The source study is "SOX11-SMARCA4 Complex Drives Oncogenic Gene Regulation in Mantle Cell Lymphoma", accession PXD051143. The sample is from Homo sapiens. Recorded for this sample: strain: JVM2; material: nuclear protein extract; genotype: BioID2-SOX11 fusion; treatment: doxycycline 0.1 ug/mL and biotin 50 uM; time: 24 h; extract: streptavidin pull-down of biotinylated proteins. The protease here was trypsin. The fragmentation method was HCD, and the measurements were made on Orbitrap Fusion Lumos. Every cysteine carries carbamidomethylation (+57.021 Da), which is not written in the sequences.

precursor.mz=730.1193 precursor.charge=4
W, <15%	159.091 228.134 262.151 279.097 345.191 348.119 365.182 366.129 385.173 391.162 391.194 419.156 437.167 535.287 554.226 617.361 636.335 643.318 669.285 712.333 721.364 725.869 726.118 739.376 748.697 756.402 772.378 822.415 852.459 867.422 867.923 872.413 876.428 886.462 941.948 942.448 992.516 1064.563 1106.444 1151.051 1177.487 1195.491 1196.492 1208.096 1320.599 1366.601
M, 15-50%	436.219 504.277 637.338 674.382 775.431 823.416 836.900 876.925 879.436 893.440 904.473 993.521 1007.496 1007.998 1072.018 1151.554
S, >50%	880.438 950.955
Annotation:
m/z 262.151: y2
m/z 391.194: y3
m/z 504.277: y4
m/z 617.361: y5
m/z 674.382: y6
m/z 775.431: y7
m/z 904.473: y8
m/z 739.376: b6
m/z 852.459: b7
m/z 772.378: b12(2+)
m/z 836.900: b13(2+)
m/z 893.440: b14(2+)
m/z 950.955: b15(2+)
m/z 1007.496: b16(2+)
m/z 1072.018: b17(2+)
m/z 748.697: b18(3+)
m/z 1151.051: b19(2+)
m/z 886.462: y8-18
m/z 721.364: b6-18
m/z 941.948: b15-18(2+)
m/z 942.448: b15-17(2+)
m/z 725.869: precursor-17(4+)
m/z 726.118: precursor-17(4+)+i
m/z 1007.998: b16(2+)+i
m/z 1151.554: b19(2+)+i
Suggested sequence: ERPDLQLQDRYEEIDLETGILESR
Conf.: firm, 99%
PTMs: none; Calculated monoisotopic mass: 2916.4465 Da; Organism: Homo sapiens; Measured neutral mass: 2916.448 Da; Stretches of unproven order: E1-Q6, Q8-E12, S23-R24